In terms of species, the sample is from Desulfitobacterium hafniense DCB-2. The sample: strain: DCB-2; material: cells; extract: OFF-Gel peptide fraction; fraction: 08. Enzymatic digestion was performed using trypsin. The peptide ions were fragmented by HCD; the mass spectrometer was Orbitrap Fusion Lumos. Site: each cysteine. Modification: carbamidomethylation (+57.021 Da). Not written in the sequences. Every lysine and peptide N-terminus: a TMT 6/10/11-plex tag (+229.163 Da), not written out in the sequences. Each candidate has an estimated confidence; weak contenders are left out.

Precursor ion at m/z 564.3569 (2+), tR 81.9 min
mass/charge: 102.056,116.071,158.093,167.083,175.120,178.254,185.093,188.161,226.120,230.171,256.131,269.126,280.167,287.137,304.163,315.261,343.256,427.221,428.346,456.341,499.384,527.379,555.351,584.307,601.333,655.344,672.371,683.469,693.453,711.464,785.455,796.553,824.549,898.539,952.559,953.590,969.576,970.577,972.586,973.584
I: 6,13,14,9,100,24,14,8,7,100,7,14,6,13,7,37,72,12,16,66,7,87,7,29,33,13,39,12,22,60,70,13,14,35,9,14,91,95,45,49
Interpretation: LIAPSIER, probability 99%
Modified residues: only the fixed ones
Elemental formula: C48[13C]4H91N12[15N]O14
Theoretical neutral mass: 1126.6913 Da
Precursor error: +7.0 ppm
Intensity explained: 69%
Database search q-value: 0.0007
Protein match: RNA binding S1 domain protein (Dhaf_1388, B8G2C6)
Residues: 271-278
Species: Desulfitobacterium hafniense
Residues whose order the peaks leave open: P4-S5
Peak annotations:
ion	m/z
Imm-E	102.056
y1-NH3	158.093
internal PS-H2O	167.083
y1	175.120
internal PS	185.093
tag ion	230.171
internal APS	256.131
y2-NH3	287.137
y2	304.163
a1	315.261
b1	343.256
internal PSIE	427.221
a2	428.346
b2	456.341
a3	499.384
b3	527.379
prec-H2O^2	555.351
y5-NH3	584.307
y5	601.333
y6-NH3	655.344
y6	672.371
a5	683.469
b5-H2O	693.453
b5	711.464
y7	785.455
a6	796.553
b6	824.549
b7	953.590